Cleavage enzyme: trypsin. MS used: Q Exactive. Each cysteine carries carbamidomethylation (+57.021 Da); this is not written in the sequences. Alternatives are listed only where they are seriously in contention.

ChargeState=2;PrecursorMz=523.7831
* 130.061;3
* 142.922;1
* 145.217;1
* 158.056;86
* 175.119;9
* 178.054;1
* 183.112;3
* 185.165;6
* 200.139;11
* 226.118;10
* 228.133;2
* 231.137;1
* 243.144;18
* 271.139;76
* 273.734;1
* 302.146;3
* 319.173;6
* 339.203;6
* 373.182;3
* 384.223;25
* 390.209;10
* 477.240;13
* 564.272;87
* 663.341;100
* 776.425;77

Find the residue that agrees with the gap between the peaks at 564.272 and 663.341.
Observed 99.069, residue mass 99.068, matched to valine (V).

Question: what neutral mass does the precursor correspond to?
The neutral mass is 1045.552 Da, from (m/z − 1.00728) × 2.

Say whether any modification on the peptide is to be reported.
Yes. What should be reported: carbamylation on the N-terminus.

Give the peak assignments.
663.341 y7, 564.272 y6, 158.056 b1, 776.425 y8, 271.139 b2, 384.223 b3, 243.144 a2, 477.240 y5, 390.209 y4, 175.119 y1, 319.173 y3, 130.061 a1, 302.146 y3-NH3, 373.182 y4-NH3

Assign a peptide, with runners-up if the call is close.
- (carb)-NILVSSAGSR (prob. 0.90)

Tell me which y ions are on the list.
y1, y3, y4, y5, y6, y7 and y8.

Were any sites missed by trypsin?
None present.

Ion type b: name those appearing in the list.
b1, b2 and b3.

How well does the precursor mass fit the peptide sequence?
The expected m/z is 523.7831, making the error 0.0 ppm.